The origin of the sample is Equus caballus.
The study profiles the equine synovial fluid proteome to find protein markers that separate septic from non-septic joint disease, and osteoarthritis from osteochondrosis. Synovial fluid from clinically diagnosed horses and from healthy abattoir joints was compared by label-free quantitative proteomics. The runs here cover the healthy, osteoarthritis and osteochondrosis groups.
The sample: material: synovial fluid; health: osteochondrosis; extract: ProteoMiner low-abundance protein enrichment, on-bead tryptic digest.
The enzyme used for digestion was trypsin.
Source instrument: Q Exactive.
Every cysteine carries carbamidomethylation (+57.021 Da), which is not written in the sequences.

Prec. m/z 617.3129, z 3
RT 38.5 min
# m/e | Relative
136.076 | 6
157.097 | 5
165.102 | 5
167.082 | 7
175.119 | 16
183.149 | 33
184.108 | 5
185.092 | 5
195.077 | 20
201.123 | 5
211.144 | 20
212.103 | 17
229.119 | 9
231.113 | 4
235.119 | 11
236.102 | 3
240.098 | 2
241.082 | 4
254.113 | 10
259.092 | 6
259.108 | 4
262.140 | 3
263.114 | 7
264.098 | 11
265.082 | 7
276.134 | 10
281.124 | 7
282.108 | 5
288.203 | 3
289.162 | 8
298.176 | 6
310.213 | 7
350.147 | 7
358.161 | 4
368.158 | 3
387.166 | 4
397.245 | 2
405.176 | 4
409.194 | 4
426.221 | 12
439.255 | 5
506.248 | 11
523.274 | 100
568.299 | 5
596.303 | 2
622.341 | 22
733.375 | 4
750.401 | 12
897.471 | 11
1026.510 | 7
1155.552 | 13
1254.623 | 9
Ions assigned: 157.097 int(PS-CO), 167.082 int(PS-H2O), 175.119 y1+, 183.149 int(PI-CO), 184.108 a2+, 185.092 int(PS), 195.077 b2-NH3+, 201.123 int(VE-CO), 211.144 int(PI), 212.103 b2+, 229.119 int(VE), 235.119 int(PH), 241.082 int(EE-H2O), 259.092 int(EE), 262.140 y4++, 276.134 int(FQ), 281.124 b3-H2O+, 282.108 b3-NH3+, 289.162 y2+, 298.176 int(SPI), 310.213 int(PIV), 358.161 int(VEE), 368.158 b4-H2O+, 387.166 int(EFQ-H2O), 397.245 int(SPIV), 405.176 int(EFQ), 409.194 y3-NH3+, 426.221 y3+, 439.255 int(PIVE), 506.248 y4-NH3+, 523.274 y4+, 568.299 int(PIVEE), 596.303 b6+, 622.341 y5+, 733.375 y6-NH3+, 750.401 y6+, 897.471 y7+, 1026.510 y8+, 1155.552 y9+, 1254.623 y10+
Top hit: NPSSPIVEEFQVPHNR
Chance of being right: 0.99
Modifications: none
Formula: C81H124N24O26
Theoretical neutral mass: 1848.9119 Da
Explained intensity: 87%
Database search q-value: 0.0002
Species: Equus caballus
Neutral mass: 1848.917 Da
Order not shown by the fragments: N1-P2, S3-I6